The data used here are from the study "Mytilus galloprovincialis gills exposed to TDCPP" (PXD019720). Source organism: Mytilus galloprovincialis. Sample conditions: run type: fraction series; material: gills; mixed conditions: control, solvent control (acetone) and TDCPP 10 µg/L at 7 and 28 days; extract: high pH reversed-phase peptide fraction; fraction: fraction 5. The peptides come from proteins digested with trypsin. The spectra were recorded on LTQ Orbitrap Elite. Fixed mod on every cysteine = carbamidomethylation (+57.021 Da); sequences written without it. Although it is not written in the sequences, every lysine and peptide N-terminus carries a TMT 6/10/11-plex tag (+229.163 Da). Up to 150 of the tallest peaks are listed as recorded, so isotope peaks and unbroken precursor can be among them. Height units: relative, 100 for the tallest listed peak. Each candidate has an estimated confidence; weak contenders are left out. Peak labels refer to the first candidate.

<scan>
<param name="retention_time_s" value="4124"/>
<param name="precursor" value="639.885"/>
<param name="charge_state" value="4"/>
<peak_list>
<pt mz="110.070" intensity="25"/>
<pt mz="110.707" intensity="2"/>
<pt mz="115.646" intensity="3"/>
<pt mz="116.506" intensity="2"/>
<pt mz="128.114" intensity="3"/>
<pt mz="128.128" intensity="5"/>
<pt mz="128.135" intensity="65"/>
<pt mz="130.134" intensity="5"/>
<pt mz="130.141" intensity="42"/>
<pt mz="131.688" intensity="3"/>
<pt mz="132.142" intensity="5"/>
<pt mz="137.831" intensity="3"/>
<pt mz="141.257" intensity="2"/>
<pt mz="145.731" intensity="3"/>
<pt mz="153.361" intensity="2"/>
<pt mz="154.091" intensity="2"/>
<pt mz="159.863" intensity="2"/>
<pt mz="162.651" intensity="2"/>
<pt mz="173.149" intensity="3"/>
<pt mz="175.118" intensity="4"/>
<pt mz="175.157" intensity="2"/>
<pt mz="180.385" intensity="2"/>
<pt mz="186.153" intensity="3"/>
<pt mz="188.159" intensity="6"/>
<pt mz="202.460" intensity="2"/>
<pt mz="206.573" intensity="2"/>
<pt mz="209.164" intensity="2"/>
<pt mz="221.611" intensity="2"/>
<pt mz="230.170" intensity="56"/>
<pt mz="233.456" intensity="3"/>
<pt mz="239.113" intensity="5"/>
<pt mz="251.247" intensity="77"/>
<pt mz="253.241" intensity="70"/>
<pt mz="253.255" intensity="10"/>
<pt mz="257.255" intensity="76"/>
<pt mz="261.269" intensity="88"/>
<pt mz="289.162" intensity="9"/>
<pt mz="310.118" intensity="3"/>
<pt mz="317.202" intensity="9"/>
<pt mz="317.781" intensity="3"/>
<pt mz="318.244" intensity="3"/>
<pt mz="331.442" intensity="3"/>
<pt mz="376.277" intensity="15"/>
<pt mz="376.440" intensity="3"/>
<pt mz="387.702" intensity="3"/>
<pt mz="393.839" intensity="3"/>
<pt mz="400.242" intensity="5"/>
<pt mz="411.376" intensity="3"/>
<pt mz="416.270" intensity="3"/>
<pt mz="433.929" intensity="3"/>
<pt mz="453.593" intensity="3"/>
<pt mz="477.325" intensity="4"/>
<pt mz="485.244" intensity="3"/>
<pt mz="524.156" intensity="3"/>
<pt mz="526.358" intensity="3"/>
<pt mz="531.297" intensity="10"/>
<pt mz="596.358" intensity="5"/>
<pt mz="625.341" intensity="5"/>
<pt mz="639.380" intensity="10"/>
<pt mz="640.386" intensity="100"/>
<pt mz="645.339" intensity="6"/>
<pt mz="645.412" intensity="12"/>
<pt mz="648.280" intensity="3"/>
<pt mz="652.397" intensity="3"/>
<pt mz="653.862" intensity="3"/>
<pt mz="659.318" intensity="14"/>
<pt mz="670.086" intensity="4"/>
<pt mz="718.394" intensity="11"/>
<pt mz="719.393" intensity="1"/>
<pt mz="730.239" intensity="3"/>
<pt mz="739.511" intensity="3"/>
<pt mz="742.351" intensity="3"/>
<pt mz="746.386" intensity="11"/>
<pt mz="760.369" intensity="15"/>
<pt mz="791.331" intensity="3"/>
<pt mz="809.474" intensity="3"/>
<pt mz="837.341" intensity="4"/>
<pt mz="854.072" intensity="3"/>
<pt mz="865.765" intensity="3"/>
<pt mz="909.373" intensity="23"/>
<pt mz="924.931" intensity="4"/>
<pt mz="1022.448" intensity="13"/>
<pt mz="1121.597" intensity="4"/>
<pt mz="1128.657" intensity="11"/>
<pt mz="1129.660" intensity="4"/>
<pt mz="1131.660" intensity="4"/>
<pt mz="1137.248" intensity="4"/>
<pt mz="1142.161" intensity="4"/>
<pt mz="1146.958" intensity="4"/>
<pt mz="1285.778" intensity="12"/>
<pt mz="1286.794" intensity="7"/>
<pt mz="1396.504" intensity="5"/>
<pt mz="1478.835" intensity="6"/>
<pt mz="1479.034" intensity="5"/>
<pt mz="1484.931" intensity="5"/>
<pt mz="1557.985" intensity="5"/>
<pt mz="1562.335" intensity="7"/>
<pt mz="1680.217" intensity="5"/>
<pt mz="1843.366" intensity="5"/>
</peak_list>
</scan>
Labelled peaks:
y1: 376.277
y2: 477.325
y4: 645.412
y8: 1285.778
b1: 317.202
b2: 416.270
b3: 531.297
b4: 645.339
b5: 746.386
a5: 718.394
tag ion: 230.170
tag reporter: 128.128
tag reporter: 128.135
tag reporter: 130.134
tag reporter: 130.141
a5 13C: 719.393
Match: SVDNTPAKPADKPATK (0.90)
Modifications: only the fixed ones; Monoisotopic mass: 2555.5094 Da; Share of listed intensity explained: 25%; Backbone bonds with an ion: 9 of 15; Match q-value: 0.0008; Protein: Leucine-rich repeat-containing protein 16 (MGAL_10B003826, A0A8B6BI20); Neutral mass: 2555.511 Da